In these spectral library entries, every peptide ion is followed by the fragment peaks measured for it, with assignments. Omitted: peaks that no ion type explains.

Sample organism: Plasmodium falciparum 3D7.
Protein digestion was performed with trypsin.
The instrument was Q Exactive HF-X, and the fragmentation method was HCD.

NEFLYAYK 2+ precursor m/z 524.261
84.045	7	immonium E-H2O
84.081	15	immonium K-NH3
86.097	43	immonium L/I
87.056	12	a1
120.081	36	immonium F
129.103	33	y1-H2O
136.076	100	immonium Y
147.113	25	y1
216.098	21	a2
226.082	10	b2-H2O
244.094	12	b2
310.176	14	y2
348.193	6	int. LYA
381.215	15	y3
424.225	4	int. FLY
495.259	3	int. FLYA
544.277	16	y4
657.366	12	y5
804.429	13	y6
Confidence in the match: 99%

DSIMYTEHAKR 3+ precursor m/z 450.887
110.072	41	immonium H
136.076	36	immonium Y
175.072	33	a2
175.120	100	y1
203.066	15	b2
298.138	17	b3-H2O
371.200	14	y6++
452.738	25	y7++
511.306	19	y4
518.257	32	y8++
640.346	13	y5
741.404	28	y6
904.472	23	y7
Confidence in the match: 99%